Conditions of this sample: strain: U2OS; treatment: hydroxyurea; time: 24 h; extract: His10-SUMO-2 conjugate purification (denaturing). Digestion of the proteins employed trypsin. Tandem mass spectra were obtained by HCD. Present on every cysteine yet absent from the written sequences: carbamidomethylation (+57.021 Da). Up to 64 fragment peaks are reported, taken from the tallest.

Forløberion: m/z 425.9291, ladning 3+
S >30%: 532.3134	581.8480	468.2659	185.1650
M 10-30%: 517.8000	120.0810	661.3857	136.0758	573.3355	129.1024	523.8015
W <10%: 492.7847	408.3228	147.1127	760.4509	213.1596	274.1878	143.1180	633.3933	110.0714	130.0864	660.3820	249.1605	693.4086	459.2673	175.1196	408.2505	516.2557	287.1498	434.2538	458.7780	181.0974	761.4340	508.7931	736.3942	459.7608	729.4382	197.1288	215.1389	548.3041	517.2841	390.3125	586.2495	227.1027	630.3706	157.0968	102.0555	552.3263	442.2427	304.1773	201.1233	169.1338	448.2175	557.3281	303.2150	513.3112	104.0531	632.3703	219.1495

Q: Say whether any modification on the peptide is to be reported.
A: No, nothing to report.

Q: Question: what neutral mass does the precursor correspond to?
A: By the relation M = (m/z − 1.00728) × 3, M is 1274.765 Da.

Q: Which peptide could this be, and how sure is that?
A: LVFRVNIMRK
Conf.: 99%

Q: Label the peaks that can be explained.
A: imm(M) 104.0531, imm(F) 120.0810, y1-H2O+ 129.1024, y1-NH3+ 130.0864, y1+ 147.1127, a2+ 185.1650, b2+ 213.1596, y2+ 303.2150, internal FR 304.1773, y3+ 434.2538, y7++ 458.7780, internal FRVN 517.2841, y8-NH3++ 523.8015, y8++ 532.3134, y9-NH3++ 573.3355, y9++ 581.8480, y5+ 661.3857, b6+ 729.4382, y6+ 760.4509

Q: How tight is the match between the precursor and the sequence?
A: Taking 425.9288 as the calculated m/z, the error equals +0.7 ppm.